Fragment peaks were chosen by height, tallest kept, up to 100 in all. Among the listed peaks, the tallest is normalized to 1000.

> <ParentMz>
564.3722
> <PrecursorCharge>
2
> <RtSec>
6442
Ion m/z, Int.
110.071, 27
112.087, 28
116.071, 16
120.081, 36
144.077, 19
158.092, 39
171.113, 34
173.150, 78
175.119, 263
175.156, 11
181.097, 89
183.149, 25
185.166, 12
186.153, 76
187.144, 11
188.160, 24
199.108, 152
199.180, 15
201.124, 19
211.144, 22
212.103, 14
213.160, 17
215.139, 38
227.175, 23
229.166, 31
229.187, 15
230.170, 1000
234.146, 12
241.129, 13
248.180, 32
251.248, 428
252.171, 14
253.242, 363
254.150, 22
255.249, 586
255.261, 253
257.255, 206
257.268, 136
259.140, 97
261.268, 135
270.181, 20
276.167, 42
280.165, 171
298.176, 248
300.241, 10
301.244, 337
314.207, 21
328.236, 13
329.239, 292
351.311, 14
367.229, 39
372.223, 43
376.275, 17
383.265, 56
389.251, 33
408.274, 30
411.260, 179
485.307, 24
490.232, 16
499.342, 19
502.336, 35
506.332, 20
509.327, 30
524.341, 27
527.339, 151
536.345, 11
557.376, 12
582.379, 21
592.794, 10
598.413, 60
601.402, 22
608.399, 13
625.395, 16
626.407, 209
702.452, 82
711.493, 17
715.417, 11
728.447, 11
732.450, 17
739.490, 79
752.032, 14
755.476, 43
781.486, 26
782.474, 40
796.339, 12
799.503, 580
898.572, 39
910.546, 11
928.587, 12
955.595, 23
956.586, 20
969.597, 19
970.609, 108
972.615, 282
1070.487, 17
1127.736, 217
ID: [TMT6plex]-VPTVILTR (prob. 99%)
Molecular formula: C49[13C]4H95N12[15N]O13 | Monoisotopic mass: 1126.7277 Da | Cleavages seen: 7 of 7 | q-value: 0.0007 | Protein match: Peroxisomal sarcosine oxidase (A0A3Q2CPC8) | Residues the ladder does not order: none
Fragment matches: 175.119 -> y_1, 276.167 -> y_2, 389.251 -> y_3, 502.336 -> y_4, 601.402 -> y_5, 702.452 -> y_6, 799.503 -> y_7, 329.239 -> b_1, 527.339 -> b_3, 626.407 -> b_4, 739.490 -> b_5, 158.092 -> y_1-NH3, 259.140 -> y_2-NH3, 372.223 -> y_3-NH3, 485.307 -> y_4-NH3, 781.486 -> y_7-H2O, 782.474 -> y_7-NH3, 509.327 -> b_3-H2O, 608.399 -> b_4-H2O, 301.244 -> a_1, 499.342 -> a_3, 598.413 -> a_4, 711.493 -> a_5, 1127.736 -> prec, 280.165 -> internal PTV-H2O, 298.176 -> internal PTV, 314.207 -> internal TVI, 411.260 -> internal PTVI, 524.341 -> internal PTVIL, 625.395 -> internal PTVILT, 112.087 -> imm. R-NH3, 230.170 -> cleaved tag

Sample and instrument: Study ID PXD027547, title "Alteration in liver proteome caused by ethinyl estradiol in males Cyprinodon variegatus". The sample is from Cyprinodon variegatus. Sample details: run type: fraction series; material: liver; sex: male; TMT mix: 5 ethinyl estradiol 100 ng/L pools and 5 solvent control (DMSO) pools; time: 7 days exposure. The digest was prepared with trypsin. Measurements were performed with LTQ Orbitrap Elite as the instrument.